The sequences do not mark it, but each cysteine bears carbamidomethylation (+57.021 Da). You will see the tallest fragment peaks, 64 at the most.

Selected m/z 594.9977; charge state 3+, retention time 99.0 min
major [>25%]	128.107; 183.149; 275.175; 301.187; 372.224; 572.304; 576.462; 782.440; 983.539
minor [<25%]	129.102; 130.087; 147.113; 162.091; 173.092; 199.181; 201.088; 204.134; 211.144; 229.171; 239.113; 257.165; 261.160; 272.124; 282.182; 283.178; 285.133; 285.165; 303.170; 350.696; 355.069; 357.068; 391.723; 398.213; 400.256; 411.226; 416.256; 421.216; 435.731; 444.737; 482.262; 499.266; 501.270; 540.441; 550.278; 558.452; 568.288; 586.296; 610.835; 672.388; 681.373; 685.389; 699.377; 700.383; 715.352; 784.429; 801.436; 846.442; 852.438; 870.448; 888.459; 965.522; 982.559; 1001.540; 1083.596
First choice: [+42.0106]-LFLFHTSLPIAEAPGK
Chance of being right: 85%
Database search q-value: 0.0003; Protein: SEC24 homolog C, COPII coat complex component (Sec24c, G3X972); Protein's organism: Mus musculus; Neutral mass: 1781.971 Da
Marked peaks:
| m/z | ion |
|---|---|
| 128.107 | a1 |
| 129.102 | y1-H2O |
| 130.087 | y1-NH3 |
| 147.113 | y1 |
| 173.092 | internal AE-CO |
| 183.149 | internal LP-CO |
| 201.088 | internal AE |
| 204.134 | y2 |
| 211.144 | internal LP |
| 239.113 | internal HT |
| 261.160 | internal FL |
| 272.124 | internal AEA |
| 275.175 | a2 |
| 282.182 | internal PIA |
| 283.178 | y3-H2O |
| 285.133 | internal FH |
| 301.187 | y3 |
| 303.170 | b2 |
| 350.696 | b5^2 |
| 372.224 | y4 |
| 391.723 | y8^2 |
| 411.226 | internal PIAE |
| 416.256 | b3 |
| 435.731 | b7-H2O^2 |
| 444.737 | b7^2 |
| 482.262 | internal PIAEA |
| 499.266 | internal LFHT |
| 501.270 | y5 |
| 572.304 | y6 |
| 610.835 | y12^2 |
| 672.388 | a5 |
| 685.389 | y7 |
| 700.383 | b5 |
| 782.440 | y8 |
| 801.436 | b6 |
| 870.448 | b7-H2O |
| 888.459 | b7 |
| 965.522 | y10-NH3 |
| 982.559 | y10 |
| 983.539 | b8-H2O |
| 1001.540 | b8 |
| 1083.596 | y11 |

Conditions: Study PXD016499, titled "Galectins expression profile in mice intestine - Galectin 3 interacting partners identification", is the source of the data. The sample was taken from Mus musculus. The sample: strain: C57BL/6; material: jejunum enterocytes. Proteolytic enzyme: trypsin. Fragmentation type: HCD.